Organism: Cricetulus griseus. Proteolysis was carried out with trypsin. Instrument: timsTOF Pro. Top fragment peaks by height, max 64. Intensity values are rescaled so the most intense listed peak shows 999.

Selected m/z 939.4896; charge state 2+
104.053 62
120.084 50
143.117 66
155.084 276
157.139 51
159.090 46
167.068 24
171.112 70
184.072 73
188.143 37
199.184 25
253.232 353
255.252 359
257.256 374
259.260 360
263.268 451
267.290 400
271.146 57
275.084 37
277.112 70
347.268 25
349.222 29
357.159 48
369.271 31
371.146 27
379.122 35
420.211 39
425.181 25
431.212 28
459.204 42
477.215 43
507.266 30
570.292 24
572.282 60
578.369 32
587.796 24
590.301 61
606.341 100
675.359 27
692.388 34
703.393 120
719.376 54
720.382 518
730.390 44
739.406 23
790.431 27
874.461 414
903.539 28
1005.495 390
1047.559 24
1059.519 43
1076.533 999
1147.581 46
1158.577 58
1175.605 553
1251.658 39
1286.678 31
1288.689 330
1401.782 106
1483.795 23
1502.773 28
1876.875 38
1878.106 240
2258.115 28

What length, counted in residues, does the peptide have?
Its length is 16 residues.

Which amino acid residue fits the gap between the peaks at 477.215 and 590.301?
Taking the difference yields 113.086, in agreement with leucine or isoleucine (L/I), residue mass 113.084.

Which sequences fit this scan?
1. [TMTpro]-DSVNPGMAVLLGC[Carbamidomethyl]GAL (firm, 99%)

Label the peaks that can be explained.
  104.053 M immonium
  143.117 internal AV-CO
  171.112 internal AV
  357.159 internal PGMA
  477.215 y5
  507.266 b2
  590.301 y6
  606.341 b3
  692.388 a4
  703.393 y7
  720.382 b4
  874.461 b6
  1005.495 b7
  1059.519 b8-NH3
  1076.533 b8
  1158.577 b9-NH3
  1175.605 b9
  1288.689 b10
  1401.782 b11

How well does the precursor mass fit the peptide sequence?
From the calculated m/z, 939.4928, an error of -3.5 ppm follows.